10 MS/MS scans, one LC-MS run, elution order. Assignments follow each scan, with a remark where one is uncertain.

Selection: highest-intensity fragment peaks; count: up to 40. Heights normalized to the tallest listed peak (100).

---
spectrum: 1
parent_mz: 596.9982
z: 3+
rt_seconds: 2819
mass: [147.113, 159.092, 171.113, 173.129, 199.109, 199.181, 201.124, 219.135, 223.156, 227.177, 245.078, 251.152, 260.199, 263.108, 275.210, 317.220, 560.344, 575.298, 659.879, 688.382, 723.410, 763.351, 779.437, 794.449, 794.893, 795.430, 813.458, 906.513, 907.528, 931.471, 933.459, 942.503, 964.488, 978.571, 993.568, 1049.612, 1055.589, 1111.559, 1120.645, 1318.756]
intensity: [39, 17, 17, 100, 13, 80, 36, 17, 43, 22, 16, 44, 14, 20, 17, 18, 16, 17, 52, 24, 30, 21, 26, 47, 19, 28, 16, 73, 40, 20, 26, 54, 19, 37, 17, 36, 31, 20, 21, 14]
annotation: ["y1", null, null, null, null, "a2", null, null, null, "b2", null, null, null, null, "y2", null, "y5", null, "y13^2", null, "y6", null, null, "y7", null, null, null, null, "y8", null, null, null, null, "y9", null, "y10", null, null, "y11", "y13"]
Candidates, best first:
#1 IIN[Deamidated]EPTAAAIAYGIN[Deamidated]KK [good, 90%]
#2 IINEPTAAAIAYGIN[Deamidated]KK with an M+1 precursor [speculative, 5%]
The extra dalton could be deamidation or an isotope peak.
Order not fixed by the main ion series: N3-E4, P5-T6, G13-N15

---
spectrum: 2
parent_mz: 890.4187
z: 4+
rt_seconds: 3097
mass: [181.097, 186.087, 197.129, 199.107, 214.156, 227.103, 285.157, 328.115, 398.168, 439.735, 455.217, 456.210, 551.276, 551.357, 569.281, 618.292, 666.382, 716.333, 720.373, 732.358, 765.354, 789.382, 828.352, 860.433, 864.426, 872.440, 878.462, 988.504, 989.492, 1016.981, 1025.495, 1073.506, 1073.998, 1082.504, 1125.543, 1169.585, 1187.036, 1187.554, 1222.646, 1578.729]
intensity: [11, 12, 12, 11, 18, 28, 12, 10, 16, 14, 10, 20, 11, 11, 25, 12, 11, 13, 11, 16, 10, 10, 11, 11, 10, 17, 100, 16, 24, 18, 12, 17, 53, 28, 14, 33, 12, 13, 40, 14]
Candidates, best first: no peptide assigned

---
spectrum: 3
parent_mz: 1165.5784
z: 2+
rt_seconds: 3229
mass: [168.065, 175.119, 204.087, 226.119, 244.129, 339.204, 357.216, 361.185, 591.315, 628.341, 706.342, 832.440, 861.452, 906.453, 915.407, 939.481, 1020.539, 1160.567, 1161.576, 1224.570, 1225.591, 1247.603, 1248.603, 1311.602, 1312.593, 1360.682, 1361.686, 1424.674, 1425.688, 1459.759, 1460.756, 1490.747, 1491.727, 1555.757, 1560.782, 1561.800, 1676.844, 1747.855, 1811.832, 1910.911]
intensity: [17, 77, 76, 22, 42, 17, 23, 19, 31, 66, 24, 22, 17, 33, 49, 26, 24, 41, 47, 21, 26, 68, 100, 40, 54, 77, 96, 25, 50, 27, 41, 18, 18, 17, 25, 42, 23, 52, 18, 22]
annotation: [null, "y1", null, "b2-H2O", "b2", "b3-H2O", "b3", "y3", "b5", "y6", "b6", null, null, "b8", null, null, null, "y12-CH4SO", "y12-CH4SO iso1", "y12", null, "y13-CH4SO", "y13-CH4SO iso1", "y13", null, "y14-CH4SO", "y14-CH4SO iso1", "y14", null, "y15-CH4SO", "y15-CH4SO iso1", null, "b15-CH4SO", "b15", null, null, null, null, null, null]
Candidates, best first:
#1 KDLYAN[Deamidated]TVLSGGSTM[Oxidation]FPGIADR [firm, 98%]
Order not fixed by the main ion series: K1-D2, Y4-A5, T7-V8, G11-M15, P17-I19, A20-D21

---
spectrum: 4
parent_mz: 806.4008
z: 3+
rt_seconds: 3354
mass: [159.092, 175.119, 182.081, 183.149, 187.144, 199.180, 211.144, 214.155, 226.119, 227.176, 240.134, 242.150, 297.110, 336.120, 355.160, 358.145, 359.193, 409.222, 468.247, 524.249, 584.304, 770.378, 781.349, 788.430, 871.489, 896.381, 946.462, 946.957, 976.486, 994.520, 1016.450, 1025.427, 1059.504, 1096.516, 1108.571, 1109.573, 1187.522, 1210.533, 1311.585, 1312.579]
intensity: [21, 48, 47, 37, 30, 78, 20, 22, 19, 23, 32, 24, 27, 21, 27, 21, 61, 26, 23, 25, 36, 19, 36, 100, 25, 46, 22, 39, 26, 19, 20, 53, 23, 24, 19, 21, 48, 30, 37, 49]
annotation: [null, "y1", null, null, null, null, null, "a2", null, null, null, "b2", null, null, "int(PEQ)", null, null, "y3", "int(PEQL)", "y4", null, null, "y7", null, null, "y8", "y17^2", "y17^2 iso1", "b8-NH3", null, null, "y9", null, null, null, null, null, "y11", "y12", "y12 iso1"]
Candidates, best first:
#1 QLFHPEQLITGKEDAAN[Deamidated]N[Deamidated]YAR [good, 95%]
Order not fixed by the main ion series: Q1-L2, F3-H4, P5-I9, G11-K12, A15-N17, Y19-A20

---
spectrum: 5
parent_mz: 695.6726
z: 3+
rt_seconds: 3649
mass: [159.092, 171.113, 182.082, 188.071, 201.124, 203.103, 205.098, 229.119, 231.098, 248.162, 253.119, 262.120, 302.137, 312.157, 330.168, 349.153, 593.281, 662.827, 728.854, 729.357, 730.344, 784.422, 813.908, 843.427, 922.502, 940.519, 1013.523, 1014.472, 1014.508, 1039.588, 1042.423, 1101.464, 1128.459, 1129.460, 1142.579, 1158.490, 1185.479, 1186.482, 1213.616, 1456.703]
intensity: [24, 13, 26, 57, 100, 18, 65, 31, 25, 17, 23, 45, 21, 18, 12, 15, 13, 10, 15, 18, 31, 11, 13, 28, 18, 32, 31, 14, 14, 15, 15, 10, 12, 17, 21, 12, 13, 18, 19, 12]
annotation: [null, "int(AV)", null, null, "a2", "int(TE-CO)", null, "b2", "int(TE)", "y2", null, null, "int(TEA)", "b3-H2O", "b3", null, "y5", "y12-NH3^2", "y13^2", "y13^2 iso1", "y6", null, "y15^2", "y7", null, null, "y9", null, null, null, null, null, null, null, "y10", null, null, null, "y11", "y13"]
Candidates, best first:
#1 DLTEAVN[Deamidated]QAEGIIHDTETK [good, 90%]
#2 DLTEAVNQ[Deamidated]AEGIIHDTETK [speculative, 10%]
The doubt is over which residue is modified.
Order not fixed by the main ion series: D1-L2, A5-V6, N7-Q8, G11-I12, D15-E17, T18-K19

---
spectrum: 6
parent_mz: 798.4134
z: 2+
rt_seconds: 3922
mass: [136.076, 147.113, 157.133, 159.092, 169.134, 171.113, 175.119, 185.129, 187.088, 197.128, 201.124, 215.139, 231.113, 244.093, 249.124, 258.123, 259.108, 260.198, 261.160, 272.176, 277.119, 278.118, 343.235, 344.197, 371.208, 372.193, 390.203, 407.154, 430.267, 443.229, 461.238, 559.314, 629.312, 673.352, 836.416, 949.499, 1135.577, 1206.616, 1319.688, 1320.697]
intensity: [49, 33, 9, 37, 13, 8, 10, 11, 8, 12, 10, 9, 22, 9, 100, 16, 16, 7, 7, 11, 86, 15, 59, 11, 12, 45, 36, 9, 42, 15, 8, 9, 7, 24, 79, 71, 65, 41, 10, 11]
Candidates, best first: no confident match

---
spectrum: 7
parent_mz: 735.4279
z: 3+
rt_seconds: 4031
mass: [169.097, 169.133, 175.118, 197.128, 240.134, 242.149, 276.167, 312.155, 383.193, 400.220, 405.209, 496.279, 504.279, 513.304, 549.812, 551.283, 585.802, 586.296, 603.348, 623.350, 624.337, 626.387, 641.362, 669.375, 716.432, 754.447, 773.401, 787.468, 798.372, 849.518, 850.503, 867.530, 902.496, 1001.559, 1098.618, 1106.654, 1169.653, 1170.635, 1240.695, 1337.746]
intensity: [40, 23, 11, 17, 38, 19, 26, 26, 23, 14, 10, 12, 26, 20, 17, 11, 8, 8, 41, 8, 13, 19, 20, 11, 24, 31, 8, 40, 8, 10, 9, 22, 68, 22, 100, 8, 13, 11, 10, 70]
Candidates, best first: no reliable match

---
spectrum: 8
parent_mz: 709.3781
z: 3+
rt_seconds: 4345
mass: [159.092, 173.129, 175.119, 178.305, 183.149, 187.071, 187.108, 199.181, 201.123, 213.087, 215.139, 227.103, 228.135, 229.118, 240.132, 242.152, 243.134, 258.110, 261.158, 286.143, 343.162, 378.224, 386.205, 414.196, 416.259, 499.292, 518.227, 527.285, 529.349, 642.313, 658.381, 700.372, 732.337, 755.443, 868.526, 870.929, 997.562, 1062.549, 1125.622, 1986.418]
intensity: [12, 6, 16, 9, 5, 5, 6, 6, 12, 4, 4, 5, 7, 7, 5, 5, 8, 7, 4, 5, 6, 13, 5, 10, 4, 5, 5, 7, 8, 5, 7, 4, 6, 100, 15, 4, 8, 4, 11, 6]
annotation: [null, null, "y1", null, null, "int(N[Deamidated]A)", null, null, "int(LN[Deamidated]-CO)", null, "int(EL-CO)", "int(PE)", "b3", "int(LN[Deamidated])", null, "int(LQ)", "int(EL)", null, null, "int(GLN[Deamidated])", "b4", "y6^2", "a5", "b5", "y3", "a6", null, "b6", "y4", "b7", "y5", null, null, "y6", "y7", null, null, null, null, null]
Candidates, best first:
#1 GGLN[Deamidated]AIDKLMQ[Deamidated]DLPELLQR [fair, 80%]
#2 GGLN[Deamidated]AIDKLMQDLPELLQR with an M+1 precursor [speculative, 15%]
The extra dalton could be deamidation or an isotope peak.

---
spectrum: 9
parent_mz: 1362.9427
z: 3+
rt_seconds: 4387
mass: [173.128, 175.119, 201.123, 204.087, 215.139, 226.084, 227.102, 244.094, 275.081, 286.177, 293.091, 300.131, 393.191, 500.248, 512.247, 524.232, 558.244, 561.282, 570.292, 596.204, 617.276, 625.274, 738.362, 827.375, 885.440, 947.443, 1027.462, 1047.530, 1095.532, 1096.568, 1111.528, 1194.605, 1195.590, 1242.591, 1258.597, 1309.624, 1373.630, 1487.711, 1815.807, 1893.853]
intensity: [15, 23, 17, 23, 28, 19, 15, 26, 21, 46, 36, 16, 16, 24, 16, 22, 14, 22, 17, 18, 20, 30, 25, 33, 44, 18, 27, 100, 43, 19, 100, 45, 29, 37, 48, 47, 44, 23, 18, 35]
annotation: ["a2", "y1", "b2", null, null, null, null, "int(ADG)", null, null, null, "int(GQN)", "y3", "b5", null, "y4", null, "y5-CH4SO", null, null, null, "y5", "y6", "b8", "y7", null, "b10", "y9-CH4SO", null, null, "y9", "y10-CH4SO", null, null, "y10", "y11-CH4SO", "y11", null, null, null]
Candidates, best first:
#1 SLGQNPTEAELQNMIN[Deamidated]EVDADGN[Deamidated]GTIDFPEFLTMM[Oxidation]AR [speculative, 35%]
#2 SLGQNPTEAELQN[Deamidated]MINEVDADGN[Deamidated]GTIDFPEFLTMM[Oxidation]AR [speculative, 35%]
#3 SLGQNPTEAELQN[Deamidated]MIN[Deamidated]EVDADGNGTIDFPEFLTMM[Oxidation]AR [speculative, 5%]
#4 SLGQNPTEAELQ[Deamidated]NMINEVDADGN[Deamidated]GTIDFPEFLTMM[Oxidation]AR [speculative, 5%]
#5 none of these [speculative, 20%]
The doubt is over which residue is modified.

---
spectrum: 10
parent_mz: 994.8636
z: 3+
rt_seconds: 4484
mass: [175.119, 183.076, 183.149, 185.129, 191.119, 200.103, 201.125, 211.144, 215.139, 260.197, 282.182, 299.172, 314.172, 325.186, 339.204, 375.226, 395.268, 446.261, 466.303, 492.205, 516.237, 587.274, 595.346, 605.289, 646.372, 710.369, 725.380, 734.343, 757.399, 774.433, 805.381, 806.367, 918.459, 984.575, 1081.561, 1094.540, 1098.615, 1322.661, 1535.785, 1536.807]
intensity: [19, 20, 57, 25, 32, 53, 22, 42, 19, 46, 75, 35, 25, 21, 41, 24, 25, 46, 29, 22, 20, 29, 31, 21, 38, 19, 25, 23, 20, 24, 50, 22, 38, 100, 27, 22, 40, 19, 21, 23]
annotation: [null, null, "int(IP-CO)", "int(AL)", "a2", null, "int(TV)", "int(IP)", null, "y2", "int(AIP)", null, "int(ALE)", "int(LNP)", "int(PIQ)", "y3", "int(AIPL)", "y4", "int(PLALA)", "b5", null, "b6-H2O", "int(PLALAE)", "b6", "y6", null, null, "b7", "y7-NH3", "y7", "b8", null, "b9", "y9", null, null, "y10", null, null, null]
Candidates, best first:
#1 AFSDALEAIPLALAEN[Deamidated]SGLNPIQTVAN[Deamidated]IK [fair, 70%]
#2 AFSDALEAIPLALAENSGLNPIQTVAN[Deamidated]IK with an M+1 precursor [speculative, 10%]
#3 none of these [speculative, 20%]
The extra dalton could be deamidation or an isotope peak.

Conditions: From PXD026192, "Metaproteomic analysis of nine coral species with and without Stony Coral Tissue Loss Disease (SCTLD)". The sample: organism: Pseudodiploria clivosa; material: coral nubbin (tissue with skeleton). The digest was prepared with trypsin. MS used: Orbitrap Fusion Lumos.